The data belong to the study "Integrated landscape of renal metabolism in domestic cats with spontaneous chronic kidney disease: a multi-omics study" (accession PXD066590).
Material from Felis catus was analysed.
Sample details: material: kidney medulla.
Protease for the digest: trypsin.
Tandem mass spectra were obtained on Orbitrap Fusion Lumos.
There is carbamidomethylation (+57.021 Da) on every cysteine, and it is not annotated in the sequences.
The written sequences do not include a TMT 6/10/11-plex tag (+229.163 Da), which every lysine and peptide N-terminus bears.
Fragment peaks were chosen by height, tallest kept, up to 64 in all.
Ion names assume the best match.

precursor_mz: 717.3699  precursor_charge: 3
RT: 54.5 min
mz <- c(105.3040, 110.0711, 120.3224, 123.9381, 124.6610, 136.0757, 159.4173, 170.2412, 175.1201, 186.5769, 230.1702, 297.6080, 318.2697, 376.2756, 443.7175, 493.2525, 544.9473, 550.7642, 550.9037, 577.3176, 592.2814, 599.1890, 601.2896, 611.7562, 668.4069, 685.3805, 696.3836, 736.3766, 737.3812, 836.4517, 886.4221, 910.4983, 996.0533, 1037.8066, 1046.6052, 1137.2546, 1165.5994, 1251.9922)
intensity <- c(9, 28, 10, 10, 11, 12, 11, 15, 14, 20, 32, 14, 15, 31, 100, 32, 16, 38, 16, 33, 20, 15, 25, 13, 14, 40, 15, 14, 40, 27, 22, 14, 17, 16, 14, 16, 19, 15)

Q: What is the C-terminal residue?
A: Lysine (K)

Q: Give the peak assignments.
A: y1 +K 376.28, y4 +CNS 737.38, y5 +V 836.45, y8 +N(deam)TI 1165.60, b3 +FEA 577.32, b6 +HGD 886.42, b6²⁺ 443.72, b7²⁺ +V 493.25, b8²⁺ +N(deam) 550.76, b9²⁺ +T 601.29, b9-H2O²⁺ 592.28, immonium H 110.07, tag ion 230.17

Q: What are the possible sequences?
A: FEAHGDVN(deam)TIVCNSK
Confidence: firm
Competing matches: none

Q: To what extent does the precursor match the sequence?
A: The theoretical m/z is 717.3699, which gives an error of 0.0 ppm.

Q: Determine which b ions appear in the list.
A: b3, b6, b7, b8 and b9.

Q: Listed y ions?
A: y1, y4, y5 and y8.

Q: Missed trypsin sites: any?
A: Missed cleavages: none.